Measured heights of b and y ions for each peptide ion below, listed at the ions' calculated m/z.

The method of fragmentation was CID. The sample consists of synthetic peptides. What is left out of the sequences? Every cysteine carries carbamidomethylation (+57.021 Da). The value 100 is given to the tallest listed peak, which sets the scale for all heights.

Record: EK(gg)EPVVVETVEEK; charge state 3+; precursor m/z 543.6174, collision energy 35
[186.598:10] <b2++>
[203.103:3] <y3++>
[251.119:1] <b3++>
[252.637:3] <y4++>
[276.155:13] <y2>
[303.161:6] <y5++>
[349.179:9] <b5++>
[367.682:15] <y6++>
[372.188:5] <b2>
[398.714:76] <b6++>
[405.198:36] <y3>
[417.216:82] <y7++>
[448.248:75] <b7++>
[466.750:100] <y8++>
[501.230:20] <b3>
[504.266:81] <y4>
[512.769:83] <b8++>
[516.285:19] <y9++>
[563.293:37] <b9++>
[564.811:10] <y10++>
[598.283:19] <b4>
[605.314:67] <y5>
[612.827:30] <b10++>
[629.332:31] <y11++>
[677.348:21] <b11++>
[697.352:53] <b5>
[734.357:97] <y6>
[741.870:24] <b12++>
[750.401:15] <y12++>
[796.420:74] <b6>
[833.425:58] <y7>
[895.488:12] <b7>
[932.494:15] <y8>

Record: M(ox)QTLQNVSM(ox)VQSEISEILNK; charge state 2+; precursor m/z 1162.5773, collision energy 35
[374.240:11] <y3>
[377.149:2] <b3>
[487.324:16] <y4>
[490.233:3] <b4>
[616.366:9] <y5>
[618.292:8] <b5>
[703.398:38] <y6>
[732.334:6] <b6>
[796.914:8] <y14++>
[816.483:19] <y7>
[831.403:26] <b7>
[853.935:1] <y15++>
[917.964:3] <y16++>
[918.435:7] <b8>
[945.525:11] <y8>
[974.506:4] <y17++>
[1025.030:8] <y18++>
[1032.557:42] <y9>
[1065.470:12] <b9>
[1089.060:7] <y19++>
[1259.684:29] <y11>
[1292.597:14] <b11>
[1379.629:6] <b12>
[1406.720:17] <y12>
[1493.752:100] <y13>
[1508.672:9] <b13>
[1592.820:18] <y14>
[1621.756:18] <b14>
[1706.863:28] <y15>
[1708.788:8] <b15>
[1834.922:11] <y16>
[1837.831:7] <b16>
[1948.006:6] <y17>
[1950.915:11] <b17>

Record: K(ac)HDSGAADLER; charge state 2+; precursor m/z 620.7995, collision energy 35
[304.162:2] <y2>
[308.172:60] <b2>
[417.246:27] <y3>
[423.199:14] <b3>
[510.231:7] <b4>
[532.273:6] <y4>
[533.744:1] <b10++>
[535.747:36] <y10++>
[567.252:3] <b5>
[603.310:39] <y5>
[638.289:7] <b6>
[674.347:6] <y6>
[709.326:5] <b7>
[731.368:15] <y7>
[818.400:36] <y8>
[824.353:22] <b8>
[933.427:100] <y9>
[937.437:4] <b9>
[1066.480:7] <b10>
[1070.486:4] <y10>

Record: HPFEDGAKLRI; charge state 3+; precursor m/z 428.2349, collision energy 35
[132.102:3] <y1>
[235.119:11] <b2>
[256.119:2] <b4++>
[265.195:4] <y4++>
[288.203:3] <y2>
[300.713:2] <y5++>
[329.224:100] <y6++>
[342.143:2] <b6++>
[386.737:30] <y7++>
[401.287:15] <y3>
[451.259:3] <y8++>
[498.251:1] <b9++>
[511.230:6] <b4>
[524.793:22] <y9++>
[529.382:8] <y4>
[573.319:98] <y10++>
[576.301:11] <b10++>
[626.257:10] <b5>
[657.441:3] <y6>
[683.278:1] <b6>
[754.315:2] <b7>
[772.468:2] <y7>
[901.510:2] <y8>

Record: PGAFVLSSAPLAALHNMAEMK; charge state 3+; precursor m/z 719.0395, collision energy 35
[226.119:6] <b3>
[278.153:5] <y2>
[373.187:14] <b4>
[407.196:1] <y3>
[430.691:3] <y7++>
[472.255:19] <b5>
[478.233:2] <y4>
[487.233:2] <y8++>
[522.752:1] <y9++>
[558.270:4] <y10++>
[585.340:15] <b6>
[609.273:1] <y5>
[614.812:3] <y11++>
[663.339:13] <y12++>
[672.372:5] <b7>
[698.857:14] <y13++>
[723.316:3] <y6>
[742.373:20] <y14++>
[759.404:2] <b8>
[773.922:1] <b16++>
[785.889:60] <y15++>
[830.441:3] <b9>
[839.443:3] <b17++>
[842.431:100] <y16++>
[860.375:13] <y7>
[874.961:2] <b18++>
[891.966:46] <y17++>
[939.483:17] <b19++>
[965.500:25] <y18++>
[973.459:4] <y8>
[1001.018:13] <y19++>
[1005.003:4] <b20++>
[1029.529:14] <y20++>
[1044.496:4] <y9>
[1111.615:1] <b12>
[1115.534:2] <y10>
[1182.652:2] <b13>
[1295.736:1] <b14>
[1325.670:5] <y12>

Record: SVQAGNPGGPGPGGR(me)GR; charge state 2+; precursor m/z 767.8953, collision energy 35
[232.140:9] <y2>
[315.166:22] <b3>
[384.217:9] <y8++>
[386.203:11] <b4>
[402.257:3] <y3>
[412.728:15] <y9++>
[441.239:7] <y10++>
[443.225:9] <b5>
[459.279:3] <y4>
[489.765:100] <y11++>
[546.786:15] <y12++>
[557.268:16] <b6>
[575.297:27] <y13++>
[610.816:57] <y14++>
[613.353:14] <y6>
[652.329:4] <b15++>
[654.321:10] <b7>
[670.374:9] <y7>
[674.845:16] <y15++>
[680.839:8] <b16++>
[711.342:15] <b8>
[724.379:14] <y16++>
[824.449:12] <y9>
[865.416:5] <b10>
[881.470:4] <y10>
[922.438:28] <b11>
[978.523:28] <y11>
[1019.490:3] <b12>
[1076.512:13] <b13>
[1092.566:2] <y12>
[1133.533:6] <b14>
[1149.587:8] <y13>
[1303.650:6] <b15>
[1348.683:2] <y15>
[1360.672:14] <b16>

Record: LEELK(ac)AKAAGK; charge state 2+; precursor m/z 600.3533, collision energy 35
[204.134:14] <y2>
[243.134:36] <b2>
[275.171:17] <y3>
[328.187:1] <b5++>
[346.208:32] <y4>
[358.227:3] <y7++>
[372.177:38] <b3>
[414.769:18] <y8++>
[463.271:1] <b8++>
[474.303:31] <y5>
[479.290:100] <y9++>
[485.261:14] <b4>
[498.790:2] <b9++>
[527.301:16] <b10++>
[543.811:48] <y10++>
[545.341:80] <y6>
[655.366:15] <b5>
[715.446:75] <y7>
[726.403:19] <b6>
[828.530:48] <y8>
[854.498:6] <b7>
[925.535:27] <b8>
[957.573:70] <y9>
[996.572:40] <b9>
[1053.594:22] <b10>
[1086.615:4] <y10>

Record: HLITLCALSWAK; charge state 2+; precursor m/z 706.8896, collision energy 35
[218.150:1] <y2>
[251.150:34] <b2>
[364.234:10] <b3>
[404.229:4] <y3>
[405.221:1] <b7++>
[461.763:2] <b8++>
[465.282:4] <b4>
[474.752:2] <y8++>
[491.261:13] <y4>
[525.276:1] <y9++>
[578.366:8] <b5>
[604.345:3] <y5>
[633.837:3] <b11++>
[638.360:2] <y11++>
[675.382:10] <y6>
[738.397:4] <b6>
[809.434:4] <b7>
[835.413:21] <y7>
[922.518:13] <b8>
[948.497:11] <y8>
[1009.550:4] <b9>
[1049.545:53] <y9>
[1162.629:100] <y10>
[1195.629:2] <b10>
[1266.666:6] <b11>
[1275.713:12] <y11>